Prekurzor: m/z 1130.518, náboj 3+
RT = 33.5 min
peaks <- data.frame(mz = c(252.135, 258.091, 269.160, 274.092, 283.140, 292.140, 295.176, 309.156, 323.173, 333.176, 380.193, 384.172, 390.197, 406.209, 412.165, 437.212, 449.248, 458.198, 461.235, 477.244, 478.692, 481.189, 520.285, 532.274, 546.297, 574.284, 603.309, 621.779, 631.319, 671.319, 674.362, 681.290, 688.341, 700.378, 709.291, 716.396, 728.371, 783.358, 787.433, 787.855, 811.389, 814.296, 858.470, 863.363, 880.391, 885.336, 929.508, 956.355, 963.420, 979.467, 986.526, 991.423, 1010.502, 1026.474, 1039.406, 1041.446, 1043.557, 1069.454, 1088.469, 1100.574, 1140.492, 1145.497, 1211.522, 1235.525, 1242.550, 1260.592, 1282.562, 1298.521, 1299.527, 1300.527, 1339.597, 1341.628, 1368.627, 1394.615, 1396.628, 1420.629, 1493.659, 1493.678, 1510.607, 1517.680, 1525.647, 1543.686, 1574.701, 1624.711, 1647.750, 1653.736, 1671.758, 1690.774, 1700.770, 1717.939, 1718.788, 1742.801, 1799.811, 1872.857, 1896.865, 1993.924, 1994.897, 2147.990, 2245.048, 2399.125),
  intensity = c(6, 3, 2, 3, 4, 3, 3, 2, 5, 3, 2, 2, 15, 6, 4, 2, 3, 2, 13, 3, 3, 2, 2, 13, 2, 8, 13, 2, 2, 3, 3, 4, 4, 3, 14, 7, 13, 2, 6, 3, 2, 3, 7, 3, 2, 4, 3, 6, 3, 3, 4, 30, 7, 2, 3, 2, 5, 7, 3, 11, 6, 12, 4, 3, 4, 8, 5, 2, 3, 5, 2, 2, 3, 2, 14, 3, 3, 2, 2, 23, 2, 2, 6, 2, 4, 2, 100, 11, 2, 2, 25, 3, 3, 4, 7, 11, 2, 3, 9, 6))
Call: GSEGSPGHPGQPGPPGPPGAPGPC(cam)C(cam)GGGAAALAAAGGEK - very high
PTMs: carbamidomethylation on C24 and carbamidomethylation on C25
Chemical formula: C141H217N45O49S2
Share of listed intensity explained: 74%
Backbone bonds with an ion: 28 of 38
Protein: Collagen type III alpha 1 chain (COL3A1, A0A8C0MYN9)
Protein positions: 1173-1211
Neutral mass: 3388.532 Da
Residues whose order the peaks leave open: G1-H8, P9-G10, G37-K39
Fragment annotation: 1671.758 [y19], 991.423 [b11], 1718.788 [b20], 1517.680 [y17], 390.197 [y4], 1396.628 [b16], 709.291 [b8], 532.274 [y6], 603.309 [y7], 461.235 [y5], 1145.497 [b13], 1993.924 [y23], 1100.574 [y14], 2245.048 [y26], 1260.592 [y15], 1896.865 [y22], 858.470 [y10], 716.396 [y8], 1574.701 [y18], 406.209 [int. PGPPG], 787.433 [y9], 252.135 [int. PGP], 2399.125 [y28], 1043.557 [y13], 323.173 [int. PPGA], 681.290 [a8], 1242.550 [b14], 986.526 [y12], 283.140 [int. PGQ], 1647.750 [b19], 412.165 [int. PGPC(cam)], 1872.857 [b22], 787.855 [y18^2+], 477.244 [int. PGPPGA], 1742.801 [y20], 333.176 [y3], 1420.629 [y16], 929.508 [y11], 1799.811 [y21], 2147.990 [y25], 1368.627 [a16], 292.140 [int. PGH], 258.091 [int. PC(cam)], 863.363 [b10], 1088.469 [b12], 1653.736 [y19-H2O], 437.212 [int. PGQPG], 309.156 [int. GPPG], 1700.770 [b20-H2O], 380.193 [int. PGQP], 621.779 [b14^2+], 1339.597 [b15], 1493.678 [b17]

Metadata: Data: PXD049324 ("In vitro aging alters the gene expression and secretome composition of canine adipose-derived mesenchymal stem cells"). Material from Canis lupus familiaris was analysed. Experimental condition: strain: adipose-derived mesenchymal stem cells; material: secretome (conditioned culture medium); health: healthy donor; medium: serum-free DMEM low glucose, 48 h; extract: TCA/deoxycholate protein precipitation, trypsin digest. The protease used was trypsin. Mass spectrometer used: Q Exactive Plus.